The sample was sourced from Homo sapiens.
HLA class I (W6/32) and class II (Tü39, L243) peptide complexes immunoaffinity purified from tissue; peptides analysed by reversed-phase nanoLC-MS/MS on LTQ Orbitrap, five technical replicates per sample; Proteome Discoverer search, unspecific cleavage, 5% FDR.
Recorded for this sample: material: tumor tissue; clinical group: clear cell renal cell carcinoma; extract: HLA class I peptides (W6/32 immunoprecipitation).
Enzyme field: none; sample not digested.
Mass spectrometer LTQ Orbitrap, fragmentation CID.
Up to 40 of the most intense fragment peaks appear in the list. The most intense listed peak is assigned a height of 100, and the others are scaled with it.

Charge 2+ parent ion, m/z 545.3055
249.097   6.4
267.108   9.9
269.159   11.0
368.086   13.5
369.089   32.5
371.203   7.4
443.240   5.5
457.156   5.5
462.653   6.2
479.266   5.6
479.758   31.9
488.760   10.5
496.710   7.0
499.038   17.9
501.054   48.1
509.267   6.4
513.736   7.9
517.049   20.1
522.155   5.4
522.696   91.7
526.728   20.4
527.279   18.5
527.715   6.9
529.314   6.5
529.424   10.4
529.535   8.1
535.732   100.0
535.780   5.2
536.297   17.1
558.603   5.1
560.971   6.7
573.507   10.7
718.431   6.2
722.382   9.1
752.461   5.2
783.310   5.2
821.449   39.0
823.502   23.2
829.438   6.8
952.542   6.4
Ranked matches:
  HEASAILVHL - 99%
Modifications: none
Chemical formula: C49H80N14O14
Intensity explained: 24%
Bond coverage: 6 of 9
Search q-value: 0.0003
Source protein: Glutamine amidotransferase-like class 1 domain-containing protein 3, mitochondrial (GATD3, P0DPI2)
Position in protein: 61-70
Protein's organism: Homo sapiens
Order not fixed by the main ion series: S4-L7
Annotated peaks: {"249.097": "b2-H2O", "267.108": "b2", "269.159": "y2", "479.758": "b9++", "536.297": "parent-H2O++", "722.382": "b7", "752.461": "y7", "821.449": "b8", "823.502": "y8", "952.542": "y9"}